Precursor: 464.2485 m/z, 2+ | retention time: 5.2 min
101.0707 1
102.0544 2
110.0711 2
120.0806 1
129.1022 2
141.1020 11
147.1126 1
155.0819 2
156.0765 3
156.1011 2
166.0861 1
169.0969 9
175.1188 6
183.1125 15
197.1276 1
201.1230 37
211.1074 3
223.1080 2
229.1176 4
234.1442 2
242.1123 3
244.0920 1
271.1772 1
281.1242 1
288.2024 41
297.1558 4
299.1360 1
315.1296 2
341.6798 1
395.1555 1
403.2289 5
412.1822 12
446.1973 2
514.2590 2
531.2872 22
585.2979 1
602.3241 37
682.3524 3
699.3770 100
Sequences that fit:
1. EVPAQDLR	0.99
Monoisotopic mass: 926.4821 Da; Precursor mass error: +0.3 ppm; Bond coverage: 6 of 7
Assigned peaks:
101.0707 1 immonium Q
102.0544 2 a1
110.0711 2 unassigned
120.0806 1 unassigned
129.1022 2 unassigned
141.1020 11 internal PA-CO
147.1126 1 unassigned
155.0819 2 unassigned
156.0765 3 unassigned
156.1011 2 unassigned
166.0861 1 unassigned
169.0969 9 internal PA
175.1188 6 y1
183.1125 15 unassigned
197.1276 1 internal VP
201.1230 37 a2
211.1074 3 b2-H2O
223.1080 2 unassigned
229.1176 4 b2
234.1442 2 unassigned
242.1123 3 unassigned
244.0920 1 internal QD
271.1772 1 y2-NH3
281.1242 1 unassigned
288.2024 41 y2
297.1558 4 internal PAQ
299.1360 1 unassigned
315.1296 2 internal AQD
341.6798 1 y6-NH3(2+)
395.1555 1 unassigned
403.2289 5 y3
412.1822 12 internal PAQD
446.1973 2 unassigned
514.2590 2 y4-NH3
531.2872 22 y4
585.2979 1 y5-NH3
602.3241 37 y5
682.3524 3 y6-NH3
699.3770 100 y6

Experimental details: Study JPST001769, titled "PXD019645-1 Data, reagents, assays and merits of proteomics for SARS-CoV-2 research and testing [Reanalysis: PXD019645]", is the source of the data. enzyme=trypsin. MS used: Orbitrap Fusion Lumos.